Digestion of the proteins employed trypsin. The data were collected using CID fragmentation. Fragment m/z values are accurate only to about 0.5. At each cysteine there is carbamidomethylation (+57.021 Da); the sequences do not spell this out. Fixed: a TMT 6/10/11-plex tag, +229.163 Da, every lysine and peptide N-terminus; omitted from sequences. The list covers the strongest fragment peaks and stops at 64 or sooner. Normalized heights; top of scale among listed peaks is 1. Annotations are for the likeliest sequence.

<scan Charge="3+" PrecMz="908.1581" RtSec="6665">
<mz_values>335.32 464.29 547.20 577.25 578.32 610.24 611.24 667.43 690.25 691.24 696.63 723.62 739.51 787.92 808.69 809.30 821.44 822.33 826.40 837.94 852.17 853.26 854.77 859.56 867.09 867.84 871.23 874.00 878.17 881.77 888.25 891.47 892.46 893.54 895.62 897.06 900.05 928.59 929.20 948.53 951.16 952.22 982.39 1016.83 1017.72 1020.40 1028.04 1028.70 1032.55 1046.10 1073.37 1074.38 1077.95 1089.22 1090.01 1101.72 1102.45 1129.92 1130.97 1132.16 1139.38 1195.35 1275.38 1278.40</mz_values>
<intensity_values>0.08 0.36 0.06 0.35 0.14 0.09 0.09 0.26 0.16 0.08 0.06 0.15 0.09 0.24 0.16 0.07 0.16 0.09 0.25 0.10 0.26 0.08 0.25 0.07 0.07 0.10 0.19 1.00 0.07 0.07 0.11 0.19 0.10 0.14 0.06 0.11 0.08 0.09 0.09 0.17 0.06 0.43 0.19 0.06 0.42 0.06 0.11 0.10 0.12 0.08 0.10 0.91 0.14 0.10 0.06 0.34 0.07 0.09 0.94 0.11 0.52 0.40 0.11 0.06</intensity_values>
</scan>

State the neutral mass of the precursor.
M = (m/z − 1.00728) × 3 = 2721.452 Da.

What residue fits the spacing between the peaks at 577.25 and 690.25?
The interval measures 113.00 and matches leucine or isoleucine (L/I), residue mass 113.08.

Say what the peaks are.
y2+ +CR (335.32); y3+ +E (464.29); y4+ +L (577.25); y5+ +L (690.25); y6+ +M (821.44); y8+ +QA (1020.40); b10++ (723.62); b11++ +Q (787.92); b12++ +E (852.17); y4+ isotope (578.32); y5+ isotope (691.24); y6+ isotope (822.33)

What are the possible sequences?
HLEILQQQLLQEQAMLLECR - 0.99

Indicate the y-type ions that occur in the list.
y2, y3, y4, y5, y6 and y8.